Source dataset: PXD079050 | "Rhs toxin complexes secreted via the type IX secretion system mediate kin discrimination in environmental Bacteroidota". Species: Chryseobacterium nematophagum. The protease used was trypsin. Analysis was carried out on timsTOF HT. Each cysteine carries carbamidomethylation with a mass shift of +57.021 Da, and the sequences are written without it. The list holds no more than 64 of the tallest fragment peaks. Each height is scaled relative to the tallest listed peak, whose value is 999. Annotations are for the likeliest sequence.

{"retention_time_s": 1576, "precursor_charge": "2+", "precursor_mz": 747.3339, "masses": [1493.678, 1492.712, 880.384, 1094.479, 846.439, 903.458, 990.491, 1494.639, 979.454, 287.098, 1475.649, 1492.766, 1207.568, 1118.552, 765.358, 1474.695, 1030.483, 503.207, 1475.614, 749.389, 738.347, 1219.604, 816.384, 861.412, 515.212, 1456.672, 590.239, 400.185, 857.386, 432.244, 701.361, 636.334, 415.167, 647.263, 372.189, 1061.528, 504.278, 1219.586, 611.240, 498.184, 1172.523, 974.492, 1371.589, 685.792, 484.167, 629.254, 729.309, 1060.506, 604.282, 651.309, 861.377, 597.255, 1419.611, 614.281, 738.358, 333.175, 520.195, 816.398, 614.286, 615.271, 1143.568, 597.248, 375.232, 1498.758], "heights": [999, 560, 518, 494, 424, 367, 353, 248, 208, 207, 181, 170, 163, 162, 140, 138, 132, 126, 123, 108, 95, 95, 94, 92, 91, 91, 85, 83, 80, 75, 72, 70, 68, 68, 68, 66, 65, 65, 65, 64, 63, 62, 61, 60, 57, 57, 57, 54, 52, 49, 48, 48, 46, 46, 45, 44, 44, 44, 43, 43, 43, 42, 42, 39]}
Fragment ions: 375.23 is y(3), 504.28 is y(4), 651.31 is y(5), 765.36 is y(6), 880.38 is y(7), 979.45 is y(8), 1094.48 is y(9), 1207.57 is y(10), 604.28 is y(10)++, 287.10 is b(3), 400.19 is b(4), 515.21 is b(5), 614.28 is b(6), 729.31 is b(7), 701.36 is y(6)-CH4SO, 816.38 is y(7)-CH4SO, 1030.48 is y(9)-CH4SO, 1143.57 is y(10)-CH4SO, 498.18 is b(5)-NH3, 597.26 is b(6)-NH3, 372.19 is a(4)
Interpretation: NGDIDVDNM(ox)EVTR [confident, 99%]
Chemical formula: C58H96N18O26S; Calculated monoisotopic mass: 1492.6464 Da; Error: +4.6 ppm; Matched intensity: 32%; Bond coverage: 8 of 12; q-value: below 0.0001; Source protein: Peptidase S8 (D1632_14605, A0A3M7L7S0); Residues: 121-133; Protein's organism: Chryseobacterium nematophagum; Neutral mass: 1492.653 Da; Stretches of unproven order: N1-D3, V11-R13